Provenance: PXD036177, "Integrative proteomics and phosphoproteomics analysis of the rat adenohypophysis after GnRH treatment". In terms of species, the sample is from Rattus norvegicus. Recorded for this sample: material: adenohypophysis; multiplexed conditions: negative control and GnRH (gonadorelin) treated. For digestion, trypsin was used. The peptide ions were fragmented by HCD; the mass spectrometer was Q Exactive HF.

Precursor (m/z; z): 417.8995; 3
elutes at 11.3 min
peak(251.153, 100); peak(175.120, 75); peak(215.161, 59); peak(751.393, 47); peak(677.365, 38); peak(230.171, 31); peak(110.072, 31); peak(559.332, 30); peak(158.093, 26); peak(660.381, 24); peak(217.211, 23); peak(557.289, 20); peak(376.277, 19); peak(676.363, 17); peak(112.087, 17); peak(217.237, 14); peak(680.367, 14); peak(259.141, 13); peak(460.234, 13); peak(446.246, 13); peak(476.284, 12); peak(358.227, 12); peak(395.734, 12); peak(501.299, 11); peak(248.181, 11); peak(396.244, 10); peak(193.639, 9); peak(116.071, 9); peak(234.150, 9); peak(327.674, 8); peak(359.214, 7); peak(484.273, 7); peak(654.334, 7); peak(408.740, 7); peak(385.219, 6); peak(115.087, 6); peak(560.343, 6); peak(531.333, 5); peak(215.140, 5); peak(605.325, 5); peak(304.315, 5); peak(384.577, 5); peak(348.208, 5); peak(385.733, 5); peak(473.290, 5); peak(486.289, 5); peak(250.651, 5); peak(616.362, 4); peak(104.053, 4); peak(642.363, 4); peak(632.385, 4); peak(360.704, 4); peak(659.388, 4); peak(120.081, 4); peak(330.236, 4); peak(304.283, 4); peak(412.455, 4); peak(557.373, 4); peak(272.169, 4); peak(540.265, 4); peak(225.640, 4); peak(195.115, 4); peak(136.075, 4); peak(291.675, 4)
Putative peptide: (+229.16)-RDPPPPGMR
Posterior probability: 0.99
Modified residues: a TMT 6/10/11-plex tag on the N-terminus
Theoretical neutral mass: 1250.6757 Da
Intensity explained: 43%
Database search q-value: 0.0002
Protein: Scribble planar cell polarity protein (Scrib, A0ABK0LKA1)
Position in protein: 1075-1083
Measured neutral mass: 1250.677 Da
Order taken from the database: P6-M8
Marked peaks: 104.053 -> Imm-M, 112.087 -> Imm-R-NH3, 158.093 -> y(1)-NH3, 175.120 -> y(1), 193.639 -> b(1)^2, 230.171 -> tag ion, 251.153 -> b(2)^2, 327.674 -> y(6)^2, 348.208 -> b(4)^2, 460.234 -> y(4), 484.273 -> b(2)-NH3, 501.299 -> b(2), 540.265 -> y(5)-NH3, 557.289 -> y(5), 654.334 -> y(6), 751.393 -> y(7)